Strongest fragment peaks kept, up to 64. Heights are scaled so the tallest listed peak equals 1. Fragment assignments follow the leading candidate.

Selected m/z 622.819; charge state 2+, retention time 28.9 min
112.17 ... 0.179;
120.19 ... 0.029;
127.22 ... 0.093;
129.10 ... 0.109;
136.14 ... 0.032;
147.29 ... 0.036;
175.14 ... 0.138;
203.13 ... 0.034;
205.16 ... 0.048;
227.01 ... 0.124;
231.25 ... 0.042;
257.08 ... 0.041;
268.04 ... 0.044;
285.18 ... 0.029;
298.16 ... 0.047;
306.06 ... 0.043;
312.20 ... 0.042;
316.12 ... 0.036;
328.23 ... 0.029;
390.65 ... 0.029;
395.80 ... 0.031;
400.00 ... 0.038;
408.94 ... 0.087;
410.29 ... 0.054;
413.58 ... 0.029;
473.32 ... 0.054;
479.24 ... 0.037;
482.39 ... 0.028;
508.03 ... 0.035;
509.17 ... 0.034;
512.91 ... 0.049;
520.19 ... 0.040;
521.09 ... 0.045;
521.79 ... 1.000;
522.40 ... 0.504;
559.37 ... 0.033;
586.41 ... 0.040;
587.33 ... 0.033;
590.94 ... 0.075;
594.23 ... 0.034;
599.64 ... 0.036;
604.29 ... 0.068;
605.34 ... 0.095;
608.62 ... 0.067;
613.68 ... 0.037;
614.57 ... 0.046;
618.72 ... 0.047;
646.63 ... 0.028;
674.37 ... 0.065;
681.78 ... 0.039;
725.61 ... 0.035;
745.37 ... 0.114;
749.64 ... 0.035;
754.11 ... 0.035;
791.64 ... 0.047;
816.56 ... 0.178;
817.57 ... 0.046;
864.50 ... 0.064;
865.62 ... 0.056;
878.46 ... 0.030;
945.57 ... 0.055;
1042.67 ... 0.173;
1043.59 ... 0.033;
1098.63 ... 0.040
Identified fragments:
175.14 → y1 or a2
203.13 → b2
285.18 → y2-H2O
408.94 → y7++
482.39 → b5-H2O
521.79 → y9++
674.37 → y5
745.37 → y6
816.56 → y7
817.57 → y7 M+1
945.57 → y8
1042.67 → y9
1043.59 → y9 M+1
Call: AMPEAAEELKR
Confidence in the match: 99%
Mods: none
Theoretical neutral mass: 1243.6231 Da
Intensity explained: 40%
Cleavages seen: 5 of 10
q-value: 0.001

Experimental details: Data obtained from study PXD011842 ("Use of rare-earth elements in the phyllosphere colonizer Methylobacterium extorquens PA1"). Sample source (organism): Methylorubrum extorquens PA1. Recorded for this sample: strain: PA1; material: bacterial cells. Proteins were digested with trypsin. The instrument in this experiment was Orbitrap Fusion; ions were fragmented by HCD. The fragment scans are low resolution (about ±0.5 m/z).